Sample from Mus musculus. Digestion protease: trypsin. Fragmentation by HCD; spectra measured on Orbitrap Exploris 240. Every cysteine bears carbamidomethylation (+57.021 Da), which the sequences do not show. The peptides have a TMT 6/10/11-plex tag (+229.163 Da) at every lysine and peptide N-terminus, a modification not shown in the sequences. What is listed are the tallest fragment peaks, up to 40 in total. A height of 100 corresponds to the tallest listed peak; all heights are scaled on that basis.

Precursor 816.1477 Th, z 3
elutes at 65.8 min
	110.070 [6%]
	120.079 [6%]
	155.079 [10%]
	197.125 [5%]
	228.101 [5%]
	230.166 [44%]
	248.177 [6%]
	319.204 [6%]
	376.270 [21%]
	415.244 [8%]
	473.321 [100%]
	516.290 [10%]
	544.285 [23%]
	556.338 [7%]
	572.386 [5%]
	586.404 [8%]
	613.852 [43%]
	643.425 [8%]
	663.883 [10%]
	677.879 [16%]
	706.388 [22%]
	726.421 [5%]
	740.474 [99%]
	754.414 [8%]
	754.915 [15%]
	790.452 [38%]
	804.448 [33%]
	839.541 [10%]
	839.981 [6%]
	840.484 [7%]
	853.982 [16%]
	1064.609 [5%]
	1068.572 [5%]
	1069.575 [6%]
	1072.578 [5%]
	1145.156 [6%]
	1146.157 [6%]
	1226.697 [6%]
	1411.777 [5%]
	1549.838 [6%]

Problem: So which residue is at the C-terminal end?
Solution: K, that is, lysine.

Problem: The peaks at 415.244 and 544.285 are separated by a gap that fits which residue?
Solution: The spacing of 129.041 matches glutamate (E), whose residue mass is 129.043.

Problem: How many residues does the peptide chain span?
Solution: Residue count: 17.

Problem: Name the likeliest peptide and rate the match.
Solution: GQEPLKDQGPVVPGLPK
Estimated confidence: 99%

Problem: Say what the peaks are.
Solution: {"y1": 376.270, "y2": 473.321, "y3": 586.404, "y4": 643.425, "y5": 740.474, "y6": 839.541, "b2": 415.244, "b3": 544.285, "b5": 754.414, "b6^2+": 556.338, "b7": 1226.697, "b7^2+": 613.852, "b8^2+": 677.879, "b9": 1411.777, "b9^2+": 706.388, "b10^2+": 754.915, "b11^2+": 804.448, "b12^2+": 853.982, "a3": 516.290, "a5": 726.421, "GP internal": 155.079, "PV internal": 197.125, "intact tag": 230.166}

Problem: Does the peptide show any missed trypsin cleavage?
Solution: Number missed: 1, directly after K6.

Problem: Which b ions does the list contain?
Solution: b2, b3, b5, b6, b7, b8, b9, b10, b11 and b12.